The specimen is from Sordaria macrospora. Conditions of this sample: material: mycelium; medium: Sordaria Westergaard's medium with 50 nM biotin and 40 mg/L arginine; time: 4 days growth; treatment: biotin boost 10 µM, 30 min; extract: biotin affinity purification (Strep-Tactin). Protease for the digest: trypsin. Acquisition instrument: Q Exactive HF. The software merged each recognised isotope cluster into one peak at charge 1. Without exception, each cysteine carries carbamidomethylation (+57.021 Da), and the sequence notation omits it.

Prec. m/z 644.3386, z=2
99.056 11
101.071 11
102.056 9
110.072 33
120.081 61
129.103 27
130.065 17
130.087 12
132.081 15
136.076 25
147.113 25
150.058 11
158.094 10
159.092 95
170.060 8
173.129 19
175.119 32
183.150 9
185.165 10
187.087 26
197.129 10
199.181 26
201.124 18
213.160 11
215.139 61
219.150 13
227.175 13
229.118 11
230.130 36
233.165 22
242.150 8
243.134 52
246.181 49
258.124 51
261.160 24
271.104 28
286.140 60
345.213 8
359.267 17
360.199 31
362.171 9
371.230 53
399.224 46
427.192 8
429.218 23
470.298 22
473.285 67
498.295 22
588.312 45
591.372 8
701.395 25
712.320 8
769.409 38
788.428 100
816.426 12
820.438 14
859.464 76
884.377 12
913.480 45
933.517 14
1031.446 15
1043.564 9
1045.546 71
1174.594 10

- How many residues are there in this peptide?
  12 amino acid residues.

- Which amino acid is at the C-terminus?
  The residue is arginine (R).

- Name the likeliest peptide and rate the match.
  #1 IEWASLDLGAGR: secure, 99%

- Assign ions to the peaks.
  102.056 is immonium E; 158.094 is y1-NH3; 159.092 is immonium W; 173.129 is internal SL-CO; 175.119 is y1; 201.124 is internal SL; 215.139 is a2; 229.118 is internal LD; 230.130 is internal WA-CO; 242.150 is internal LGA; 243.134 is b2; 258.124 is internal WA; 286.140 is internal DLG; 360.199 is y4; 399.224 is internal LDLG; 429.218 is b3; 473.285 is y5; 588.312 is y6; 701.395 is y7; 788.428 is y8; 859.464 is y9; 1045.546 is y10; 1174.594 is y11

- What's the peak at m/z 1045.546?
  m/z 1045.546, ion y10, the last 10 residues (WASLDLGAGR), charge 1+.

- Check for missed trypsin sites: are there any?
  No missed cleavages.